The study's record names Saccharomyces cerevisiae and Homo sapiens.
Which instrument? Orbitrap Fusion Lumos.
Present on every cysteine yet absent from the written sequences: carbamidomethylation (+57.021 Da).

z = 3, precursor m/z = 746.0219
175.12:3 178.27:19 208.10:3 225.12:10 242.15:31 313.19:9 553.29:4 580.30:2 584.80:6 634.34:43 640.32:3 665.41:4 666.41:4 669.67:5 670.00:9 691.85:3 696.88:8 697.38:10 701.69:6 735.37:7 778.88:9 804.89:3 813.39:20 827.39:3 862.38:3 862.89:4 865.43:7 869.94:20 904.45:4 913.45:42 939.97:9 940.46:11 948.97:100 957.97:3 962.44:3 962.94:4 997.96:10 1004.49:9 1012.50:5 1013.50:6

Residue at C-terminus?
It is arginine (R).

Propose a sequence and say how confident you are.
1. LQASLS[Phospho]SSDVRFPQSPHSGR, probability 95%

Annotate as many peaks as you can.
175.12 is y1 | 225.12 is b2-NH3 | 242.15 is b2 | 313.19 is b3 | 553.29 is y5 | 584.80 is y10^2 | 634.34 is y11^2 | 640.32 is y6 | 691.85 is y12^2 | 735.37 is y13^2 | 778.88 is y14^2 | 813.39 is y15-H3PO4^2 | 862.38 is y15^2 | 862.89 is y15^2+i | 865.43 is y8 | 869.94 is y16-H3PO4^2 | 913.45 is y17-H3PO4^2 | 948.97 is y18-H3PO4^2 | 962.44 is y17^2 | 962.94 is y17^2+i | 997.96 is y18^2 | 1012.50 is y9

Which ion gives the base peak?
The peak at m/z 948.97 belongs to y18-H3PO4^2, i.e. the last 18 residues (ASLSSSDVRFPQSPHSGR), charge 2+ after loss of phosphoric acid.

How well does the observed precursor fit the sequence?
The error is +0.2 ppm, given a calculated m/z of 746.0217.

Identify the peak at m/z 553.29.
mz=553.29; ion=y5; description=the last 5 residues (PHSGR), charge 1+